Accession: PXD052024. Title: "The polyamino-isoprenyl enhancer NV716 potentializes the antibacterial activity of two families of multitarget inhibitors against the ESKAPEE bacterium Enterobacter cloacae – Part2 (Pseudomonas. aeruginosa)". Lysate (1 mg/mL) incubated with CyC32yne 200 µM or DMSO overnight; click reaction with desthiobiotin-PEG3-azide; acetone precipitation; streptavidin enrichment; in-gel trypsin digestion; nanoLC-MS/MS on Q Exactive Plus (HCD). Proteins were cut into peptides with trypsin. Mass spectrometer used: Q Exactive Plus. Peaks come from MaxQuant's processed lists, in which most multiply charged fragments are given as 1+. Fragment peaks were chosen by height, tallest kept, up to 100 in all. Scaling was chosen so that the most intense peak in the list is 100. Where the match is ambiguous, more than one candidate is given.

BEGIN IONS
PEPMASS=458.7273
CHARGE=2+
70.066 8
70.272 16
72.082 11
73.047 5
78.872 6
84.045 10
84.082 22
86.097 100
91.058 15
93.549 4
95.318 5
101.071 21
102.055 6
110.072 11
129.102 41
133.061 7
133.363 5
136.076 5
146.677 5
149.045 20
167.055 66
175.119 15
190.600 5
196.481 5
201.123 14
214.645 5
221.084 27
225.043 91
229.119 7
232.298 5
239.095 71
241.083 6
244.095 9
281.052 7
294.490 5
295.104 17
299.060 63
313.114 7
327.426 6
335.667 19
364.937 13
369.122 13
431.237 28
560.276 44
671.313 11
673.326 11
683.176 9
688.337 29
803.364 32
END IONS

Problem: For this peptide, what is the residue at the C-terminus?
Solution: Arginine, i.e. R.

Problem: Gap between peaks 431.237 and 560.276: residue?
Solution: Measured gap 129.039 versus residue mass 129.043: a match to glutamate (E).

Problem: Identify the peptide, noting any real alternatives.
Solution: LDQEANAR, 0.99

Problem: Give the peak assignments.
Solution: y_1 175.119 | y_4 431.237 | y_5 560.276 | y_6 688.337 | y_7 803.364 | b_2 229.119 | y_6-H2O²⁺ 335.667 | a_2 201.123 | E-H2O immonium 84.045 | L/I immonium 86.097 | Q immonium 101.071 | E immonium 102.055